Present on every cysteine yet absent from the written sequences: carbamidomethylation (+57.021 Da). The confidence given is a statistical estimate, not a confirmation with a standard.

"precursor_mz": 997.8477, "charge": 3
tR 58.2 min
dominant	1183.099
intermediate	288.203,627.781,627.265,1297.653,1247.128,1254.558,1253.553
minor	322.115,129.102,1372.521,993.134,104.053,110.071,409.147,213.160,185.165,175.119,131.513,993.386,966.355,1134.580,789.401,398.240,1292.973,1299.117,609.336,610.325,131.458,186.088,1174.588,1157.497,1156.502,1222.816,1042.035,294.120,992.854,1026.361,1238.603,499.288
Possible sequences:
  VLGQTQPGGAASVMQSAATRNEQAGLVGHR (90%)
Molecular formula: C123H207N43O42S; Calculated mass: 2990.5104 Da; Mass error: +3.6 ppm; Matched intensity: 52%; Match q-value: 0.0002; Measured neutral mass: 2990.521 Da
Matched peaks: 104.053 -> Imm-M | 110.071 -> Imm-H | 175.119 -> y1 | 185.165 -> a2 | 186.088 -> int. GQ | 213.160 -> b2 | 398.240 -> b4 | 499.288 -> b5 | 609.336 -> b6-18 | 610.325 -> b6-17 | 1042.035 -> y20^2 | 1134.580 -> y23^2 | 1174.588 -> y24-17^2 | 1183.099 -> y24^2 | 1238.603 -> y25-17^2 | 1247.128 -> y25^2 | 1297.653 -> b14

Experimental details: Metaproteomic survey of 17 fermented foods, each analysed in triplicate, to measure how much microbial protein contributes to the food proteome. This subset holds three tempeh runs. Conditions of this sample: material: tempeh; extract: SDS lysate, S-Trap tryptic peptides. Digested with trypsin. MS2 spectra: HCD, acquired on Orbitrap Exploris 480.